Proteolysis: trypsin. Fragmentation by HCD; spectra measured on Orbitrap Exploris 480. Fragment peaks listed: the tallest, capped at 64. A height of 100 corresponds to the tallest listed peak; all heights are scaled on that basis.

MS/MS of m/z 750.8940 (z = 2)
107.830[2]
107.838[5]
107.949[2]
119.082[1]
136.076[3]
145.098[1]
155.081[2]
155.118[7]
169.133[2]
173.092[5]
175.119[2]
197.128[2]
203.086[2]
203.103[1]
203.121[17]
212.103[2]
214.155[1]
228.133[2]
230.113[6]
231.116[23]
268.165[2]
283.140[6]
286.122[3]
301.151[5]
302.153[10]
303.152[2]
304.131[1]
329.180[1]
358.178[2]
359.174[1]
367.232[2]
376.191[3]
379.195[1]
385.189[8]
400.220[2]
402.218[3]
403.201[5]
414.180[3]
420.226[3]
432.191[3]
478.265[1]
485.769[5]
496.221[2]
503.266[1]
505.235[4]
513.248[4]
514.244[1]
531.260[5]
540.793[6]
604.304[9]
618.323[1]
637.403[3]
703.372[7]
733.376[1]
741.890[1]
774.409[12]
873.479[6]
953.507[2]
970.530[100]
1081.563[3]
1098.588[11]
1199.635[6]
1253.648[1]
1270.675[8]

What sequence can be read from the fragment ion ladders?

The uncharged mass of the precursor at m/z 750.8940 (2+) is 1499.773 Da.

y series from the C-terminal end, starting value H2O + H+ (19.018):
y1 175.119: +156.101 = R
y3 376.191: +201.072 = a gap consistent with N + S
y4 505.235: +129.044 = E
y5 604.304: +99.069 = V
y6 703.372: +99.068 = V
y7 774.409: +71.037 = A
y8 873.479: +99.070 = V
y9 970.530: +97.051 = P
y10 1098.588: +128.058 = Q
y11 1199.635: +101.047 = T
y12 1270.675: +71.040 = A
MH+ - last y ion: 230.11 = a gap consistent with E + T, or M + V

b ions: N-terminus first, starting mass one proton (1.007):
b2 231.116: +230.109 = a gap consistent with E + T, or M + V
b3 302.153: +71.037 = A
b4 403.201: +101.048 = T
b5 531.260: +128.059 = Q

These steps get as far as [230.109]ATQPVAVVE[201.072]R, leaving the gaps open.

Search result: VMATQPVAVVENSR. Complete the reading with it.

230.109 Da is VM, whose residues add up to 230.109.
201.072 Da is NS, whose residues add up to 201.075.
Total: 1499.777 Da calculated, 1499.773 Da from the precursor.

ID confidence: confident, 99%
Annotated peaks:
175.12 → y1
376.19 → y3
505.24 → y4
604.30 → y5
703.37 → y6
774.41 → y7
873.48 → y8
970.53 → y9
485.77 → y9++
1098.59 → y10
1199.64 → y11
1270.68 → y12
231.12 → b2
302.15 → b3
403.20 → b4
531.26 → b5
379.20 → y7-NH3++
953.51 → y9-NH3
1081.56 → y10-NH3
540.79 → y10-H2O++
1253.65 → y12-NH3
385.19 → b4-H2O
513.25 → b5-H2O
203.12 → a2
503.27 → a5
741.89 → precursor-H2O++
145.10 → internal AT-CO
155.08 → internal AT-H2O
169.13 → internal PV-CO
173.09 → internal AT
197.13 → internal PV
203.09 → internal MA
212.10 → internal TQ-H2O
230.11 → internal TQ
268.17 → internal PVA
283.14 → internal ATQ-H2O
286.12 → internal MAT-H2O
301.15 → internal ATQ
304.13 → internal MAT
367.23 → internal PVAV
432.19 → internal MATQ